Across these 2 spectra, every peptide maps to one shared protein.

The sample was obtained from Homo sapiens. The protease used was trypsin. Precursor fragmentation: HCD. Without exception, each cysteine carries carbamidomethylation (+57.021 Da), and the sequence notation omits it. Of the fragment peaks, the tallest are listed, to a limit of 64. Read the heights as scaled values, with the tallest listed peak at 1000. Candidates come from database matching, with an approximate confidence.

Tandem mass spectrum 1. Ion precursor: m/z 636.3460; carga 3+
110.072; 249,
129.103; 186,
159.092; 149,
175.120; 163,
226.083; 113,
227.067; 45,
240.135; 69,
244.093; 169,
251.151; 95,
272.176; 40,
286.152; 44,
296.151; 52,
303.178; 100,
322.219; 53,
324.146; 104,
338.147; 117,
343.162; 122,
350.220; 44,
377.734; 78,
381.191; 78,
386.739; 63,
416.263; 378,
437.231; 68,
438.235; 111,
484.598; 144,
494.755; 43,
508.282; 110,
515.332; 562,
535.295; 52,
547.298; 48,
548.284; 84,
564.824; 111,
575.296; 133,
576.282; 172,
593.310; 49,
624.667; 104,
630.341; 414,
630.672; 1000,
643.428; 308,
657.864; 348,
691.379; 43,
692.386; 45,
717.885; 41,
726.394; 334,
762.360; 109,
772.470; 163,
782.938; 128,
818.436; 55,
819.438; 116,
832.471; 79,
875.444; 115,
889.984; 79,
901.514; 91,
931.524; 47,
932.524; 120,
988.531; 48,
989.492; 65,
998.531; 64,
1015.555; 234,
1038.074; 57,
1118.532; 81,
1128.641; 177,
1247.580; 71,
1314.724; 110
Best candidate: QDVLHWLNEEKVIQR
P(correct): 99%
Other possibilities: n/a
Explained peaks: 175.120 is y1 | 303.178 is y2 | 416.263 is y3 | 515.332 is y4 | 643.428 is y5 | 322.219 is y5^2+ | 772.470 is y6 | 386.739 is y6^2+ | 901.514 is y7 | 1015.555 is y8 | 508.282 is y8^2+ | 1128.641 is y9 | 564.824 is y9^2+ | 1314.724 is y10 | 657.864 is y10^2+ | 726.394 is y11^2+ | 782.938 is y12^2+ | 832.471 is y13^2+ | 889.984 is y14^2+ | 244.093 is b2 | 343.162 is b3 | 593.310 is b5 | 286.152 is y2-17 | 377.734 is y6-18^2+ | 998.531 is y8-17 | 717.885 is y11-17^2+ | 226.083 is b2-18 | 227.067 is b2-17 | 438.235 is b4-18 | 575.296 is b5-18 | 576.282 is b5-17 | 762.360 is b6-17 | 381.191 is b6-18^2+ | 875.444 is b7-17 | 989.492 is b8-17 | 494.755 is b8-18^2+ | 1118.532 is b9-17 | 1247.580 is b10-17 | 630.341 is precursor-18^3+ | 630.672 is precursor-17^3+ | 251.151 is LH internal | 296.151 is HW-28 internal | 324.146 is HW internal | 350.220 is VLH internal | 437.231 is LHW internal | 110.072 is immonium H | 159.092 is immonium W

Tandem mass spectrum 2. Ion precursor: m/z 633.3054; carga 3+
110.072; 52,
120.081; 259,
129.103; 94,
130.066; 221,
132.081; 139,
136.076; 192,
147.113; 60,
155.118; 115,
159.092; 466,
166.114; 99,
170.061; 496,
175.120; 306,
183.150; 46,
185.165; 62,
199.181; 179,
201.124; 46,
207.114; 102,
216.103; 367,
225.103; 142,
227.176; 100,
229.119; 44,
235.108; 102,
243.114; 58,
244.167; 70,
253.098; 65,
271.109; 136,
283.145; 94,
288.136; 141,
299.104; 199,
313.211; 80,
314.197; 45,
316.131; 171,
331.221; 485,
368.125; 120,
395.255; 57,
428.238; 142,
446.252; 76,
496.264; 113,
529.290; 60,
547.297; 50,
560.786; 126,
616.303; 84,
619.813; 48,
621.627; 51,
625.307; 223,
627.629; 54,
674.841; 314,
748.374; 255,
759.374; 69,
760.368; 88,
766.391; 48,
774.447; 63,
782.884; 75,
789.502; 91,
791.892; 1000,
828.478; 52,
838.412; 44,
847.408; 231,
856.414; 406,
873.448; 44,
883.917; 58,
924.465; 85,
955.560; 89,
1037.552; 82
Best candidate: WESFVEETLTETN(deam)RR
P(correct): 99%
Other possibilities: n/a
Explained peaks: 175.120 is y1 | 331.221 is y2 | 166.114 is y2^2+ | 446.252 is y3 | 547.297 is y4 | 496.264 is y8^2+ | 560.786 is y9^2+ | 625.307 is y10^2+ | 674.841 is y11^2+ | 748.374 is y12^2+ | 791.892 is y13^2+ | 856.414 is y14^2+ | 316.131 is b2 | 313.211 is y2-18 | 314.197 is y2-17 | 428.238 is y3-18 | 529.290 is y4-18 | 759.374 is y6-18 | 760.368 is y6-17 | 873.448 is y7-17 | 616.303 is y10-18^2+ | 782.884 is y13-18^2+ | 847.408 is y14-18^2+ | 288.136 is a2 | 627.629 is precursor-17^3+ | 201.124 is VE-28 internal | 207.114 is SF-28 internal | 229.119 is VE internal | 235.108 is SF internal | 120.081 is immonium F | 159.092 is immonium W

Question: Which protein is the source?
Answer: Serine/threonine-protein phosphatase 6 regulatory subunit 2 (PPP6R2, O75170).

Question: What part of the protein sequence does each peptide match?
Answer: QDVLHWLNEEKVIQR (180-194), WESFVEETLTETNRR (515-529).

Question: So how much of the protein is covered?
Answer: The protein has 966 residues and they cover 30 of them (3%).